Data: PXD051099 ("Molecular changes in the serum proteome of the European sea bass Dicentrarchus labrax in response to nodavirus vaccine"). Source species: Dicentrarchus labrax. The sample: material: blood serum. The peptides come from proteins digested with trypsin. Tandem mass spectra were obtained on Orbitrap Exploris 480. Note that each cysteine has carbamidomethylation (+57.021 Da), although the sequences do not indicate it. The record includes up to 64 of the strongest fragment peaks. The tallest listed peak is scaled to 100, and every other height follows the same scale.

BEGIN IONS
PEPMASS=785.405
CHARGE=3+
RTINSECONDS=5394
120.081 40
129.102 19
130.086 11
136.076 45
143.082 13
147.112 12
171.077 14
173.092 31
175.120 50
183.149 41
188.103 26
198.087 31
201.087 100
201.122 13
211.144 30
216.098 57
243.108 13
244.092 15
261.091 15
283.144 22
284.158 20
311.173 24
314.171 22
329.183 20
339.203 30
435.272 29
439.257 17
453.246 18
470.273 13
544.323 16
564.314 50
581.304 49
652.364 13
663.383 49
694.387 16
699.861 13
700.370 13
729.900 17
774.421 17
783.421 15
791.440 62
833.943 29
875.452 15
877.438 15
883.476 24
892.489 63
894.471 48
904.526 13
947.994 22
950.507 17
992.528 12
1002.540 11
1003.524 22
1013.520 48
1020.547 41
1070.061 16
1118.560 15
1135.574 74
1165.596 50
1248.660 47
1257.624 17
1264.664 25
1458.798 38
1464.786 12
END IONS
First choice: NTIMEVTTSLVSQYKDQLQR, 99%
Modifications: none
Monoisotopic mass: 2353.1948 Da
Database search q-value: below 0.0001
Protein match: Complement C3 (LOC127354389, A0A8C4HN87)
Location: 658-677
Species: Dicentrarchus labrax
Peaks accounted for: 216.10 -> b2, 1165.60 -> y9, 175.12 -> y1, 1013.52 -> y17^2, 136.08 -> immonium Y, 198.09 -> b2-H2O, 833.94 -> y14^2, 188.10 -> a2, 1264.66 -> y10, 883.48 -> y15^2, 311.17 -> b3-H2O, 947.99 -> y16^2, 329.18 -> b3, 774.42 -> y13-H2O^2, 950.51 -> y7, 1070.06 -> y18^2, 544.32 -> y4, 783.42 -> y13^2, 1464.79 -> y12
Likely interfering peptide: AELPLQNQPLLDQTQVEFIR/3 at m/z 784.76, with 201.09 -> b2, 314.17 -> b3, 435.27 -> y3, 564.31 -> y4, 652.36 -> b6, 663.38 -> y5, 791.44 -> y6, 892.49 -> y7, 894.47 -> b8, 1020.55 -> y8, 1135.57 -> y9, 1248.66 -> y10, 1458.80 -> y12